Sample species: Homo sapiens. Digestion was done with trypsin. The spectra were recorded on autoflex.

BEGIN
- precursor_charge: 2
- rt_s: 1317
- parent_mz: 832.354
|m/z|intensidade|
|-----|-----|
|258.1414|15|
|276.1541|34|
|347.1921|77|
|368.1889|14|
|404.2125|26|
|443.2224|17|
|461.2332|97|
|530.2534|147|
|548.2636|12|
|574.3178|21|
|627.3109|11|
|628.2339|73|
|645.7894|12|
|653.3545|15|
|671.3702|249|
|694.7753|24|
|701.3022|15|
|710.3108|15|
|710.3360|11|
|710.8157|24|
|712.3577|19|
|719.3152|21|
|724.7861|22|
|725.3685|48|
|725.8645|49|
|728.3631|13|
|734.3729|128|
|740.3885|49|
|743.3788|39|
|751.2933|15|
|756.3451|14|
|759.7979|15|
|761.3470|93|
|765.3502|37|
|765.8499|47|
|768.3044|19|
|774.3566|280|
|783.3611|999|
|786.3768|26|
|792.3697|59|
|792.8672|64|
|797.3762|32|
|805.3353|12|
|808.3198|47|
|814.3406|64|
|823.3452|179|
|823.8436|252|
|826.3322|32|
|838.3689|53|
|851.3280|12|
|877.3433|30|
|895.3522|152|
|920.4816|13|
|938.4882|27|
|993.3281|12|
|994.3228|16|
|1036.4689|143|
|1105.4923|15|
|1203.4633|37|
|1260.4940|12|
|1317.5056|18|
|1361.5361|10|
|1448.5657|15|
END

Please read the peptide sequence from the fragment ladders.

The precursor is at m/z 832.354, its charge is 2+, and its neutral mass is 1662.693 Da.

The y series is read from the C-terminus and starts from water plus a proton (19.018):
y2 276.1541: +257.1363 = a gap consistent with A + W, or E + K, or R + T
y3 347.1921: +71.0380 = A
y5 574.3178: +227.1257 = a gap consistent with A + R, or L/I + N, or Q + V
y6 671.3702: +97.0524 = P
y7 838.3689: +166.9987 = S(+79.97)
y9 1036.4689: +198.1000 = a gap consistent with P + T
y(n) 1260.4940: +224.0251 = residues left unassigned
y(n) 1361.5361: +101.0421 = T
y(n) 1448.5657: +87.0296 = S
Gap from the last y ion to MH+: 215.14 = a gap consistent with K + S

b ladder from the N-terminus, baseline proton = 1.007:
b(n) 404.2125: +403.2052 = residues left unassigned
b(n) 461.2332: +57.0207 = G
b(n) 628.2339: +167.0007 = S(+79.97)
b(n) 826.3322: +198.0983 = a gap consistent with P + T
b(n) 993.3281: +166.9959 = S(+79.97)
b(n) 1203.4633: +210.1352 = a gap consistent with L/I + P
b(n) 1317.5056: +114.0423 = N
Final b -> MH+ less water: 328.18 = residues left unassigned

From b 1203.4633, y 574.3178 and the neutral mass: 113.07 = L/I

So far the sequence reads [gap 215.14]STGS[Phospho][gap 198.0983]S[Phospho]PLNA[gap 257.1363], with masses in place of the unread parts. L = Leu or Ile.

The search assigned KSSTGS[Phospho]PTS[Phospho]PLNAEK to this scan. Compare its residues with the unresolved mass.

The gap of 215.14 is KS, calculated 215.127.
The gap of 198.0983 is PT, calculated 198.100.
The gap of 257.1363 is EK, calculated 257.138.
Whole peptide: calculated 1662.690 Da, measured 1662.693.

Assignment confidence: good, 95%
Peaks accounted for: 258.1414 -> y2-H2O, 276.1541 -> y2, 347.1921 -> y3, 404.2125 -> b4, 443.2224 -> b5-H2O, 461.2332 -> b5, 530.2534 -> b6-H3PO4, 574.3178 -> y5, 627.3109 -> b7-H3PO4, 628.2339 -> b6, 645.7894 -> b13-H3PO4++, 653.3545 -> y6-H2O, 671.3702 -> y6, 694.7753 -> b13++, 710.3108 -> b14-H3PO4++, 710.8157 -> b14-H3PO4++ isotope, 719.3152 -> y14-H3PO4++, 724.7861 -> y13++, 740.3885 -> y7-H3PO4, 768.3044 -> y14++, 783.3611 -> parent-H3PO4++, 808.3198 -> b8-H2O, 823.3452 -> parent-H2O++, 823.8436 -> parent-NH3++, 826.3322 -> b8, 838.3689 -> y7, 895.3522 -> b9-H3PO4, 938.4882 -> y9-H3PO4, 993.3281 -> b9, 1036.4689 -> y9, 1105.4923 -> b11-H3PO4, 1203.4633 -> b11, 1260.4940 -> y11, 1317.5056 -> b12, 1361.5361 -> y12, 1448.5657 -> y13